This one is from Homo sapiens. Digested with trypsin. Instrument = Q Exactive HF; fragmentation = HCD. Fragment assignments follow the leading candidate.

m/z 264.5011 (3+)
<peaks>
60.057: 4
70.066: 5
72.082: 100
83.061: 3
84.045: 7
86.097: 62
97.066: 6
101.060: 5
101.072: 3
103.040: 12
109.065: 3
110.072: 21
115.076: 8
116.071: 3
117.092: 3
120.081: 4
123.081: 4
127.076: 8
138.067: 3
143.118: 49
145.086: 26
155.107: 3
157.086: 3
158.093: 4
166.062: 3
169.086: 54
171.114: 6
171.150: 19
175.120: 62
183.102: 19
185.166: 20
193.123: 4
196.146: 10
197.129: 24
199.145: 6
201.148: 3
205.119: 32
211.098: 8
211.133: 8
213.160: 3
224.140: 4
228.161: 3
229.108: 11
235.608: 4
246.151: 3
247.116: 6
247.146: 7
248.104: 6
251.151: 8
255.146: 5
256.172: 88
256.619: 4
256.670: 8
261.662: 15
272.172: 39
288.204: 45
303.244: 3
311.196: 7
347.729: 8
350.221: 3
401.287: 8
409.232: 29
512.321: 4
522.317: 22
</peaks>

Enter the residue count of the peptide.
Residues: 7.

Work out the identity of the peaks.
y1 +R at 175.120, y2 +P at 272.172, y3 +H at 409.232, y3²⁺ at 205.119, y4 +L at 522.317, y4²⁺ at 261.662, y5²⁺ +V at 311.196, b2 +AV at 171.114, y1-NH3 at 158.093, y2-NH3 at 255.146, a2 at 143.118, internal-VV-CO at 171.150, internal-VL-CO at 185.166, internal-VV at 199.145, internal-VL at 213.160, internal-LH at 251.151, internal-VLH at 350.221, imm P at 70.066, imm V at 72.082, imm L/I at 86.097, imm H at 110.072

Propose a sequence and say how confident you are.
AVVLHPR
Probability correct: 98%
Runners-up: none close

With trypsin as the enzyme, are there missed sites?
No.

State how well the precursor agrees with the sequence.
Taking 264.5011 as the calculated m/z, the error equals +0.1 ppm.

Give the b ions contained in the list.
b2.

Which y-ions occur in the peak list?
y1, y2, y3, y4 and y5.